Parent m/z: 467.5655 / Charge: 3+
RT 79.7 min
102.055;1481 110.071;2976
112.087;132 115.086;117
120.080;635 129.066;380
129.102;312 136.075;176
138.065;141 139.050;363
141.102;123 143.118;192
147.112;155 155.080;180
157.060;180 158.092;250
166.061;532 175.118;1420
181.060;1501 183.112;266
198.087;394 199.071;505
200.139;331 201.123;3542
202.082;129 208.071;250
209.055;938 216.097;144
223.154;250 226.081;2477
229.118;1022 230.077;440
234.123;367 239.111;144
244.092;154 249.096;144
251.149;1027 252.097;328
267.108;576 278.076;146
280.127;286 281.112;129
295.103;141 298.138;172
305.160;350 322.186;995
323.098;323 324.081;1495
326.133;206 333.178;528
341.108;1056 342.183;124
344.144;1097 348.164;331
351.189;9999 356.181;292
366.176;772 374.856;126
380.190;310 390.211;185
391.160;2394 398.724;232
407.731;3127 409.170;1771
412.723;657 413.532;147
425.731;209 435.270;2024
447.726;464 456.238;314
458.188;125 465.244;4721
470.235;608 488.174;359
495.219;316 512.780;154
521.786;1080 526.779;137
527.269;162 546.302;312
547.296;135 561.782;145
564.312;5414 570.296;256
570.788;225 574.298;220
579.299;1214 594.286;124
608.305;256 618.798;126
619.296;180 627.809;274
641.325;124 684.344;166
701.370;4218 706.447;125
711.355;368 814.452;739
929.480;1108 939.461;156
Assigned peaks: 102.055 [a1+], 110.071 [H immonium], 112.087 [R-NH3 immonium], 120.080 [F immonium], 158.092 [y1-NH3+], 175.118 [y1+], 201.123 [internal DL-CO], 202.082 [internal ND-CO], 216.097 [a2+], 223.154 [internal IH-CO], 226.081 [b2-H2O+], 229.118 [internal DL], 230.077 [internal ND], 239.111 [internal HE-CO], 244.092 [b2+], 249.096 [internal HE-H2O], 251.149 [internal IH], 267.108 [internal HE], 305.160 [y2-NH3+], 322.186 [y2+], 341.108 [b3-H2O+], 342.183 [y5-H2O++], 344.144 [internal DLD], 351.189 [y5++], 366.176 [internal DIH], 380.190 [internal IHE], 398.724 [y6-H2O++], 407.731 [y6++], 435.270 [y3+], 456.238 [y7-H2O++], 458.188 [internal NDLD], 465.244 [y7++], 495.219 [internal DIHE], 512.780 [y8-H2O++], 521.786 [y8++], 546.302 [y4-H2O+], 564.312 [y4+], 570.296 [y9-H2O++], 570.788 [y9-NH3++], 579.299 [y9++], 627.809 [y10-NH3++], 684.344 [y5-NH3+], 701.370 [y5+], 814.452 [y6+], 929.480 [y7+]
Call: ENDLDIHELFR (very high, 99%)
PTMs: none | Chemical formula: C61H93N17O21 | Calculated monoisotopic mass: 1399.6732 Da | Mass error: +1.1 ppm | Cleavages seen: 9 of 10 | From protein: MPN domain-containing protein (AXG93_2930s1010, A0A176VQB3) | Species: Marchantia polymorpha | Order not fixed by the main ion series: E1-N2

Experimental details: The analysed material came from Marchantia polymorpha. Sample details: run type: fraction series; material: thallus with rhizoids; pooled conditions: Tak-1, Tak-2, Mpfer-1, Mpmri-1; extract: strong cation exchange fractionation; fraction: SCX fraction 8. Protein cleavage by trypsin. Spectra were recorded on Q Exactive Plus using HCD fragmentation.